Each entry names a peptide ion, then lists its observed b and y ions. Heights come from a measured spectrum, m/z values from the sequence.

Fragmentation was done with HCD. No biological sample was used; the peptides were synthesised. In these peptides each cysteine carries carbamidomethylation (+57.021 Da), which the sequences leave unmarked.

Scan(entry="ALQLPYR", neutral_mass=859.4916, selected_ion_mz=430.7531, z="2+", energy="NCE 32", masses=[175.119, 185.128, 313.187, 338.182, 435.235, 548.319, 676.378, 789.462], heights=[240, 300, 190, 60, 999, 699, 969, 30], ion=["y1", "b2", "b3", "y2", "y3", "y4", "y5", "y6"])

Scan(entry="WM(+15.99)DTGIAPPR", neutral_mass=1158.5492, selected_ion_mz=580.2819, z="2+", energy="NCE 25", masses=[175.119, 272.172, 334.122, 369.224, 440.262, 449.149, 487.242, 550.197, 553.346, 607.218, 610.367, 711.415, 720.302, 791.339, 826.442, 973.477], heights=[40, 70, 320, 959, 589, 100, 40, 80, 110, 40, 360, 260, 110, 170, 999, 270], ion=["y1", "y2", "b2", "y3", "y4", "b3", "y9(2+)", "b4", "y5", "b5", "y6", "y7", "b6", "b7", "y8", "y9"])

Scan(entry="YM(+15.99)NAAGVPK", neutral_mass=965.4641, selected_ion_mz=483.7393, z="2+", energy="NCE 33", masses=[147.113, 244.166, 311.106, 343.234, 400.255, 402.208, 425.149, 471.293, 496.186, 542.330, 656.373, 803.408], heights=[250, 999, 130, 20, 60, 20, 50, 120, 20, 40, 240, 70], ion=["y1", "y2", "b2", "y3", "y4", "y8(2+)", "b3", "y5", "b4", "y6", "y7", "y8"])

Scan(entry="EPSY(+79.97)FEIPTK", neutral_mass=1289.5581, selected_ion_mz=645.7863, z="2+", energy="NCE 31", masses=[147.113, 248.160, 345.213, 458.297, 532.739, 581.265, 587.340, 704.233, 734.408, 977.438, 1064.470], heights=[120, 90, 999, 140, 70, 130, 70, 20, 250, 50, 110], ion=["y1", "y2", "y3", "y4", "y8(2+)", "y9(2+)", "y5", "b5", "y6", "y7", "y8"])

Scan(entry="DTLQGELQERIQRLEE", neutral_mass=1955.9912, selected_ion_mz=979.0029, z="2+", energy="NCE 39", masses=[148.060, 217.082, 277.103, 330.166, 390.187, 458.225, 515.246, 536.791, 546.288, 600.820, 644.289, 657.362, 674.347, 721.884, 750.394, 784.413, 787.431, 814.424, 840.955, 870.966, 905.476, 921.489, 943.532, 1170.575, 1313.717, 1411.718], heights=[110, 959, 40, 180, 40, 70, 130, 60, 240, 80, 110, 450, 270, 40, 210, 190, 290, 110, 70, 100, 260, 999, 90, 70, 40, 40], ion=["y1", "b2", "y2", "b3", "y3", "b4", "b5", "y8(2+)", "y4", "y9(2+)", "b6", "y10(2+)", "y5", "y11(2+)", "y12(2+)", "b13(2+)", "y6", "y13(2+)", "b14(2+)", "y14(2+)", "b15(2+)", "y15(2+)", "y7", "b10", "y10", "b12"])

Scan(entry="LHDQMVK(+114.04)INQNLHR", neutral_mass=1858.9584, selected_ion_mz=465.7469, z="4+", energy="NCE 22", masses=[175.119, 213.135, 247.622, 251.150, 270.156, 312.178, 313.142, 334.185, 362.676, 366.177, 379.548, 391.207, 412.570, 425.262, 447.749, 456.251, 483.745, 494.236, 498.937, 537.279, 539.305, 568.818, 582.965, 618.352, 625.276, 661.338, 667.363, 683.872, 718.359, 724.345, 781.406, 894.490], heights=[110, 20, 10, 120, 20, 230, 20, 20, 50, 90, 160, 160, 150, 90, 450, 90, 120, 260, 40, 90, 130, 999, 360, 270, 480, 50, 50, 70, 70, 210, 80, 20], ion=["y1", "y3(2+)", "b4(2+)", "b2", "y4(2+)", "y2", "b5(2+)", "y5(2+)", "b6(2+)", "b3", "y8(3+)", "y6(2+)", "y9(3+)", "y3", "y7(2+)", "y10(3+)", "b7(2+)", "b4", "y11(3+)", "y12(3+)", "y4", "y8(2+)", "y13(3+)", "y9(2+)", "b5", "b10(2+)", "y5", "y10(2+)", "b11(2+)", "b6", "y6", "y7"])

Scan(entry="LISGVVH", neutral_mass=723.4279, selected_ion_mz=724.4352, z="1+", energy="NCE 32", masses=[156.077, 227.175, 255.145, 314.207, 354.214, 371.229, 411.235, 470.297, 498.267, 569.366, 611.351], heights=[999, 160, 969, 40, 60, 190, 130, 360, 430, 100, 30], ion=["y1", "b2", "y2", "b3", "y3", "b4", "y4", "b5", "y5", "b6", "y6"])